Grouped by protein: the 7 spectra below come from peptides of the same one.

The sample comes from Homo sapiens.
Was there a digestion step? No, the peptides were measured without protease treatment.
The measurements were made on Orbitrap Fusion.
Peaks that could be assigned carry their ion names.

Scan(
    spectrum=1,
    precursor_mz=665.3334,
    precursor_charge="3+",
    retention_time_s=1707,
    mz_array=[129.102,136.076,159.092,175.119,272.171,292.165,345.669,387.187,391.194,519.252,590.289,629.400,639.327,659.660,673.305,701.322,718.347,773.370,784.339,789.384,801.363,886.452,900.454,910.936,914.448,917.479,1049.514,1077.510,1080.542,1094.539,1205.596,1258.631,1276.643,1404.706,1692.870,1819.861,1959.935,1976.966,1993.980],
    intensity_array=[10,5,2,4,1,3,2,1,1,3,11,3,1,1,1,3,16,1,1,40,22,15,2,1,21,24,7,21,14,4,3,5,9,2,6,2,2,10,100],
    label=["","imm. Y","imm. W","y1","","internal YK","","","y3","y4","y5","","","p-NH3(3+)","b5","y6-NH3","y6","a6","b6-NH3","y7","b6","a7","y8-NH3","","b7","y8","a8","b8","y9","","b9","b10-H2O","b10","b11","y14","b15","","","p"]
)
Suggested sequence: WDRNTQIYKAQAQTDR
Assignment confidence: 0.99

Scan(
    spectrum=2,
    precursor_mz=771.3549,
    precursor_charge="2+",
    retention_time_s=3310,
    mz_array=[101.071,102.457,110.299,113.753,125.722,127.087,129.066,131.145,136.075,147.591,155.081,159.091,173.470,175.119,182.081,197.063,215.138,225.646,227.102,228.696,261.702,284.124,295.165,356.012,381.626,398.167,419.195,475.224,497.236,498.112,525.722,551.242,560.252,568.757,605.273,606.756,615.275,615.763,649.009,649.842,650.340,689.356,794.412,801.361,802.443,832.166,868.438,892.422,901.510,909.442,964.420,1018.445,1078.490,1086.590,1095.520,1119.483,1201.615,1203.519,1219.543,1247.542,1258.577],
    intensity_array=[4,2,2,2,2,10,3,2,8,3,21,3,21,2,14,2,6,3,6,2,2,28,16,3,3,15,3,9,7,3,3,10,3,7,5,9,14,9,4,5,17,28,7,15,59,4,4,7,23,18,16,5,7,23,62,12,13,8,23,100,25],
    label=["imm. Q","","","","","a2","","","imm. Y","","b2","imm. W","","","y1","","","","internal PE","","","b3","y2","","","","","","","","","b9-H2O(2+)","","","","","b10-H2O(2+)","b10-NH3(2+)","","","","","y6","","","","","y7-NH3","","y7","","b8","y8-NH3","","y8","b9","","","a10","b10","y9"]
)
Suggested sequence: GPEYWDRNTQIY
Assignment confidence: 0.99

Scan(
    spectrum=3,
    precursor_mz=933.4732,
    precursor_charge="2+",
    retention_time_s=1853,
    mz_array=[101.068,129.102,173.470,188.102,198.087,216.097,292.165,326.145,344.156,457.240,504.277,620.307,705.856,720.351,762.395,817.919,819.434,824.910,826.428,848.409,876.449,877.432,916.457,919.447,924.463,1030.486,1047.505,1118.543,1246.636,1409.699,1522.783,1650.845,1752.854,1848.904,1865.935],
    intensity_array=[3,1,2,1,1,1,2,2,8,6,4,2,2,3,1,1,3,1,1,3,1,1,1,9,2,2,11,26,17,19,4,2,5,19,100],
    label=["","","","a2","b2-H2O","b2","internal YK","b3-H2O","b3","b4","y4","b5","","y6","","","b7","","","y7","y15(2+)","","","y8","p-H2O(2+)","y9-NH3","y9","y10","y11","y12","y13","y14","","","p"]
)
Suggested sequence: NTQIYKAQAQTDRESL
Assignment confidence: 0.99

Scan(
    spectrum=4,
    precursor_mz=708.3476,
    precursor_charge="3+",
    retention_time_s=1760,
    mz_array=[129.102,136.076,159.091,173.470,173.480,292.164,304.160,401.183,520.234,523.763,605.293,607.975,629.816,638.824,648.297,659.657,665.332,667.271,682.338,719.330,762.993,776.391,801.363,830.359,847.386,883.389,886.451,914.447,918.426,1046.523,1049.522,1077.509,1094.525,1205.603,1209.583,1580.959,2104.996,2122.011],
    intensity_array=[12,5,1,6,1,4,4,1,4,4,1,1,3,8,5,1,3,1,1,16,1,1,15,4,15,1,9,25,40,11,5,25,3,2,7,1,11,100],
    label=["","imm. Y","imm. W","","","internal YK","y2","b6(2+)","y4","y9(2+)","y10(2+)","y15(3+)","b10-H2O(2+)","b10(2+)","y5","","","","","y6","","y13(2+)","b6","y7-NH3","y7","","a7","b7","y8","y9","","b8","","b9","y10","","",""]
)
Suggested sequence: WDRNTQIYKAQAQTDRE
Assignment confidence: 0.99

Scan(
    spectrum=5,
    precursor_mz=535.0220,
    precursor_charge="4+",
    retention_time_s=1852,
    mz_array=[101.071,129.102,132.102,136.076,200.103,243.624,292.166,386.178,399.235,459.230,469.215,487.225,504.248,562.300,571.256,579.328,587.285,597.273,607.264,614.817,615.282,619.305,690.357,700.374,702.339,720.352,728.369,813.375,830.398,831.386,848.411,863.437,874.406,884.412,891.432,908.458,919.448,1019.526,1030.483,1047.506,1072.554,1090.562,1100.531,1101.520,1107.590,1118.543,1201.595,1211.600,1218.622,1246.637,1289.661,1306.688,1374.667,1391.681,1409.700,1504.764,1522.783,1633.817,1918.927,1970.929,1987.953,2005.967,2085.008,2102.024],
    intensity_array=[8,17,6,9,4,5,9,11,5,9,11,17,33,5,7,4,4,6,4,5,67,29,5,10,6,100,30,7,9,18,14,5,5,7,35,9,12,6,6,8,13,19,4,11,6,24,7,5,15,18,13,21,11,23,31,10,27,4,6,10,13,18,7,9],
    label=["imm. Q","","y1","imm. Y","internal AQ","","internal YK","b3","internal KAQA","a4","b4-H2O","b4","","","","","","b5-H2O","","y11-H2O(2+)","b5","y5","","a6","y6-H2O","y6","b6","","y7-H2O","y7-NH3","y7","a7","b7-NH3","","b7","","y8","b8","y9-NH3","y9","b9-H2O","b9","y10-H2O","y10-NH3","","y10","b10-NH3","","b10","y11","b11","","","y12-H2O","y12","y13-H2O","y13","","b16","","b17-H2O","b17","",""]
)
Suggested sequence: DRNTQIYKAQAQTDRESL
Assignment confidence: 0.95

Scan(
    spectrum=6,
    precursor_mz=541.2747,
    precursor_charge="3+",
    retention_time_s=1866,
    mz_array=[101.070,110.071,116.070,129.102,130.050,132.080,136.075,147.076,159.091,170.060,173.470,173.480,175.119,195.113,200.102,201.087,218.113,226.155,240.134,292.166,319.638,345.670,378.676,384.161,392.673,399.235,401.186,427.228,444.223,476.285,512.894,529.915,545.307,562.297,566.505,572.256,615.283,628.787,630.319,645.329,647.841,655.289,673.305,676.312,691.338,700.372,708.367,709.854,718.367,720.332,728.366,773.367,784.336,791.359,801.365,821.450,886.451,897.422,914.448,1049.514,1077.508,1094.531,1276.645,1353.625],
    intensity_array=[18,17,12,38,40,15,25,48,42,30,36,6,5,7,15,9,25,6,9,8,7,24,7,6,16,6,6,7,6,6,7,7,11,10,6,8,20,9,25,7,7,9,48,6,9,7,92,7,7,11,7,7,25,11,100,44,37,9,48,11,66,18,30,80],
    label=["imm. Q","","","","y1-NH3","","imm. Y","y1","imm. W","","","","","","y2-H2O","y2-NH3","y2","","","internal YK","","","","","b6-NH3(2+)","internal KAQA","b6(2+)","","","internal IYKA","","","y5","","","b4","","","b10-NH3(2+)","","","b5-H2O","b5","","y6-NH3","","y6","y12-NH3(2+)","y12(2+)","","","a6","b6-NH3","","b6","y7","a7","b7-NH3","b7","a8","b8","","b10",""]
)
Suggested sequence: WDRNTQIYKAQAQ
Assignment confidence: 0.99

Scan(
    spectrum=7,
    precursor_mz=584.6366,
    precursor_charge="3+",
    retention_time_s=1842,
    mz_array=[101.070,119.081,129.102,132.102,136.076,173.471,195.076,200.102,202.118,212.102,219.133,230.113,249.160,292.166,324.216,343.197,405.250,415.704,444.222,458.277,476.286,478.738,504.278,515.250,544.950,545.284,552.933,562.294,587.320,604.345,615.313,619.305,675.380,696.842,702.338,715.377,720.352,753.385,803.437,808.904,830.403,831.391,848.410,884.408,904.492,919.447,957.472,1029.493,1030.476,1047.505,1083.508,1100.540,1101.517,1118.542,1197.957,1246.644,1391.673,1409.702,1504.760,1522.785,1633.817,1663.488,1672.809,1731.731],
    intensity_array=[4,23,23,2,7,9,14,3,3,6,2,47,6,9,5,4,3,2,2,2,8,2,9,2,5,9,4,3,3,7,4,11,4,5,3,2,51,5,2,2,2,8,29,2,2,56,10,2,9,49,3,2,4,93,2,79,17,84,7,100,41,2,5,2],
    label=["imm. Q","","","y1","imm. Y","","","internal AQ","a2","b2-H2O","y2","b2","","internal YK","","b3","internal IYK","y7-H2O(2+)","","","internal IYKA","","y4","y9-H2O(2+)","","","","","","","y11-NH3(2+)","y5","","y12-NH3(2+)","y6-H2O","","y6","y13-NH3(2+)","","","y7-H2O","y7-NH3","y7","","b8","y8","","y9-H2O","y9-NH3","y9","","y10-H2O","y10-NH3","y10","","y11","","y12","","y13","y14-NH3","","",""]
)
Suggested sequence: TQIYKAQAQTDRESL
Assignment confidence: 0.99

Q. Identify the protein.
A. HLA class I histocompatibility antigen, B alpha chain (HLA-B, P01889).

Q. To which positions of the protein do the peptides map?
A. GPEYWDRNTQIY (80-91), WDRNTQIYKAQAQ (84-96), WDRNTQIYKAQAQTDR (84-99), WDRNTQIYKAQAQTDRE (84-100), DRNTQIYKAQAQTDRESL (85-102), NTQIYKAQAQTDRESL (87-102), TQIYKAQAQTDRESL (88-102).

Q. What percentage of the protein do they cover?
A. They account for 23 of the protein's 362 residues (6%).